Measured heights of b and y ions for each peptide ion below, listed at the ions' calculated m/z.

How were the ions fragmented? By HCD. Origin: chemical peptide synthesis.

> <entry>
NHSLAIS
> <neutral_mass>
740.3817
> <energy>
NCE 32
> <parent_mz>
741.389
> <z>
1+
peak_mz I(rel) label
252.109 100 b2
523.262 81 b5
339.141 48 b3
636.346 29 b6
452.225 27 b4
627.346 5 y6
219.134 2 y2
END

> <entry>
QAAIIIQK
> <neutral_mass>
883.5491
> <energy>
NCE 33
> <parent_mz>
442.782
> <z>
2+
peak_mz I(rel) label
501.340 100 y4
388.255 72 y3
275.171 56 y2
147.113 52 y1
685.461 30 y6
614.424 26 y5
200.103 14 b2
271.140 11 b3
756.498 9 y7
384.224 8 b4
497.308 4 b5
307.715 2 y5²⁺
610.392 2 b6
738.451 1 b7
END

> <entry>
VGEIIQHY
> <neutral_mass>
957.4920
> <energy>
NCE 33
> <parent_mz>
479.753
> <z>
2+
peak_mz I(rel) label
319.140 100 y2
859.431 26 y7
157.097 18 b2
286.140 18 b3
560.283 16 y4
182.081 13 y1
673.367 11 y5
447.199 10 y3
802.409 4 y6
399.224 3 b4
280.645 1 y4²⁺
END

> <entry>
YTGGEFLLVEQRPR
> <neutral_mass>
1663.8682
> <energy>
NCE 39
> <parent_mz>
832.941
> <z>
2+
peak_mz I(rel) label
272.172 100 y2
556.331 59 y4
175.119 51 y1
579.343 45 y9²⁺
897.526 44 y7
265.118 43 b2
784.442 40 y6
751.410 38 y13²⁺
700.886 37 y12²⁺
685.374 36 y5
1010.611 26 y8
379.161 23 b4
508.204 21 b5
505.809 20 y8²⁺
449.267 19 y7²⁺
1157.679 19 y9
1400.765 18 y12
672.375 13 y11²⁺
428.273 12 y3
655.272 12 b6
643.864 6 y10²⁺
1393.711 6 b12
322.140 5 b3
1286.722 4 y10
1343.743 4 y11
1501.812 4 y13
697.359 2 b12²⁺
1490.764 2 b13
END

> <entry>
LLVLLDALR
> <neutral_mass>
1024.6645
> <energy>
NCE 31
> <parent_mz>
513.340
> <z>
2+
peak_mz I(rel) label
799.504 100 y7
700.435 79 y6
227.175 73 b2
587.351 56 y5
326.244 24 b3
474.267 24 y4
359.240 12 y3
912.588 11 y8
439.328 5 b4
175.119 4 y1
288.203 2 y2
350.721 2 y6²⁺
400.255 2 y7²⁺
294.179 1 y5²⁺
END